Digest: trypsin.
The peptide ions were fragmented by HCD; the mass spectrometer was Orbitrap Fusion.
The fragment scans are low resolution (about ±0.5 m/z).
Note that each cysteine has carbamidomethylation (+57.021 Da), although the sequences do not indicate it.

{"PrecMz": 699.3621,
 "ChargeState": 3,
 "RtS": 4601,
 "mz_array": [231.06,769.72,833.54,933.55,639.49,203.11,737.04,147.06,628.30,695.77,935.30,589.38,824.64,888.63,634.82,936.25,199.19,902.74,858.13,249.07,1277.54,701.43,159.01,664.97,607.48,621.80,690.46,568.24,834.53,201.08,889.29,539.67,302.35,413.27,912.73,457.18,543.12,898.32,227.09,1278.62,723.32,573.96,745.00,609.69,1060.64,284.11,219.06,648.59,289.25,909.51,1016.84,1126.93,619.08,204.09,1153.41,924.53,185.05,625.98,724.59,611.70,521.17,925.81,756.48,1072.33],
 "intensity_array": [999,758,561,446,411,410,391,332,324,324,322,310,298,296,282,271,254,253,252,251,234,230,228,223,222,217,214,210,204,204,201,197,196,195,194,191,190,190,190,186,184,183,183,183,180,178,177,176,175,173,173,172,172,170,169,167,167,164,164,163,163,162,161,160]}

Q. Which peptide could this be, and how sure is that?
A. TEAEQFINFM(+15.99)LKPEIAAK
Confidence in the match: 99%

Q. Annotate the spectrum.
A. 231.06 = b2, 769.72 = y13^2, 833.54 = y14^2, 933.55 = y16^2, 639.49 = y11^2, 203.11 = a2, 147.06 = y1, 628.30 = y6, 695.77 = y12^2, 1277.54 = y11, 201.08 = y2-NH3, 1278.62 = y11 iso1, 284.11 = b3-H2O, 289.25 = y3, 756.48 = y7